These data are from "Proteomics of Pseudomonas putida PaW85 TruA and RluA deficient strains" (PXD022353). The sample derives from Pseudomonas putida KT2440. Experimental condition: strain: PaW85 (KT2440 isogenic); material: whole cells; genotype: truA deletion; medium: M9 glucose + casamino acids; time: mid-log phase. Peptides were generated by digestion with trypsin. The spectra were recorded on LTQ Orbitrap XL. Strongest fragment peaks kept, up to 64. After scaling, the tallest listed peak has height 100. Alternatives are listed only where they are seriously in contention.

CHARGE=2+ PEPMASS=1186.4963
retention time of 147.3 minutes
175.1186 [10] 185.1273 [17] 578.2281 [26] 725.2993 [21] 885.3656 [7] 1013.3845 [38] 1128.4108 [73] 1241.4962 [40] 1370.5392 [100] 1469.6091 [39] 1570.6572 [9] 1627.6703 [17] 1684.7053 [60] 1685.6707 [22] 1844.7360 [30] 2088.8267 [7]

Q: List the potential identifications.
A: ALVDEC[Carbamidomethyl]GGTVEIDC[Carbamidomethyl]QFC[Carbamidomethyl]NER
Confidence in the match: confident
Lower-ranked matches: none

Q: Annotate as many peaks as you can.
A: y1 175.1186, b2 185.1273, y4 578.2281, y5 725.2993, b9-H2O 885.3656, y7 1013.3845, y8 1128.4108, y9 1241.4962, y10 1370.5392, y11 1469.6091, y12 1570.6572, y13 1627.6703, y14 1684.7053, y15 1844.7360, y17 2088.8267